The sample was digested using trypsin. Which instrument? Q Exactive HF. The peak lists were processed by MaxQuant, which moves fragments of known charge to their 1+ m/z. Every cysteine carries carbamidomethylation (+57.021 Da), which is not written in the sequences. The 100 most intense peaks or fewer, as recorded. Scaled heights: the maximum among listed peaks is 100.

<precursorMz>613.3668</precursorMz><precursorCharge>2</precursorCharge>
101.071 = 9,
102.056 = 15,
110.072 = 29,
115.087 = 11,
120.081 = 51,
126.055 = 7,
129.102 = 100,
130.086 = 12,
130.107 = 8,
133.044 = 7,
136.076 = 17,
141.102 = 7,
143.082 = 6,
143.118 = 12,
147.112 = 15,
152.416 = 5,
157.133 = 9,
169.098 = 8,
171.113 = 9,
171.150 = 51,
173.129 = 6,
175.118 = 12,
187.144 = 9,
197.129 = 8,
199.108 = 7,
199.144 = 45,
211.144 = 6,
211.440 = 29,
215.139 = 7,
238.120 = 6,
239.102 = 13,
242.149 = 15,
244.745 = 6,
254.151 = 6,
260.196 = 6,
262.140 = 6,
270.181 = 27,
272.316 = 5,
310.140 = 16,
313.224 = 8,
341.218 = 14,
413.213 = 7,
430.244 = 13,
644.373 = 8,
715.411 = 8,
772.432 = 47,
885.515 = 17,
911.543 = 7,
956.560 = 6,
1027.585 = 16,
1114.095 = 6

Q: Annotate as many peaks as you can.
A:
m/z 171.150: a(2)
m/z 175.118: y(1)
m/z 199.144: b(2)
m/z 242.149: int. VAA
m/z 270.181: b(3)
m/z 313.224: a(4)
m/z 341.218: b(4)
m/z 413.213: y(4)-NH3
m/z 430.244: y(4)
m/z 644.373: y(6)
m/z 715.411: y(7)
m/z 772.432: y(8)
m/z 885.515: y(9)
m/z 956.560: y(10)
m/z 1027.585: y(11)

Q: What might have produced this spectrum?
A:
1. VVAALGATIPASR (0.99)